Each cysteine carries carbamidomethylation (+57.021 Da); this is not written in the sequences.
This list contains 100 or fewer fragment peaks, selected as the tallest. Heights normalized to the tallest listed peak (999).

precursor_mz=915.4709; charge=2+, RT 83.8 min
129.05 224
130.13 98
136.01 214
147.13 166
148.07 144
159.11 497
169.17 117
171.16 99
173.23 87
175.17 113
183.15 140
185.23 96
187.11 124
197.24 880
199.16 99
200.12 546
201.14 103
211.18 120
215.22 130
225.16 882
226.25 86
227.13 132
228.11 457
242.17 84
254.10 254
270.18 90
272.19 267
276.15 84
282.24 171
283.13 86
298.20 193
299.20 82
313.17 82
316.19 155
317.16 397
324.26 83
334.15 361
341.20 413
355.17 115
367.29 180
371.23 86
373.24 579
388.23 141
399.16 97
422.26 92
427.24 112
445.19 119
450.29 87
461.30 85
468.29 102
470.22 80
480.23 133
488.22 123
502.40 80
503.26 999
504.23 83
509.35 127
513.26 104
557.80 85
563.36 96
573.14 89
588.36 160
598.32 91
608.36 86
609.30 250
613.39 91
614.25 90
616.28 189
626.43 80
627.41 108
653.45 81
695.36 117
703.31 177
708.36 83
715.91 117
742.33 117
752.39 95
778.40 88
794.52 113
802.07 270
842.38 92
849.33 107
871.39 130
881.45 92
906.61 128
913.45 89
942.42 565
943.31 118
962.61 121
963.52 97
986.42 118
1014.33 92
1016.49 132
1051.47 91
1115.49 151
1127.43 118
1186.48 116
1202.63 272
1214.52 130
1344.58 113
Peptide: (+26)-VVYDISGKPPATIEWE (strong)
PTMs: an acetaldehyde adduct on the N-terminus
Calculated mass: 1828.9247 Da
Precursor mass error: +1.4 ppm
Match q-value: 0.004
Observed mass: 1828.927 Da
Assignments:
| m/z | ion |
|---|---|
| 136.01 | immonium Y |
| 148.07 | y1 |
| 159.11 | immonium W |
| 197.24 | a2 |
| 225.16 | b2 |
| 334.15 | y2 |
| 388.23 | b3 |
| 445.19 | y3-H2O |
| 503.26 | b4 |
| 504.23 | b4 isotope |
| 588.36 | a5 |
| 598.32 | b5-H2O |
| 616.28 | b5 |
| 703.31 | b6 |
| 742.33 | b7-H2O |
| 906.61 | p-H2O++ |
| 942.42 | y8 |
| 943.31 | y8 isotope |
| 1127.43 | y10 |
| 1214.52 | y11 |

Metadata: Cells pelleted, boiled in SDS buffer, separated on 12% SDS-PAGE, each lane cut into six slices, reduced (TCEP), alkylated (iodoacetamide), trypsin digested in gel; HPLC-ESI-MS/MS on Orbitrap Fusion Lumos. Enzyme used for proteolysis: trypsin. Source instrument: Orbitrap Fusion Lumos. Expect fragment mass errors of up to 0.5 m/z.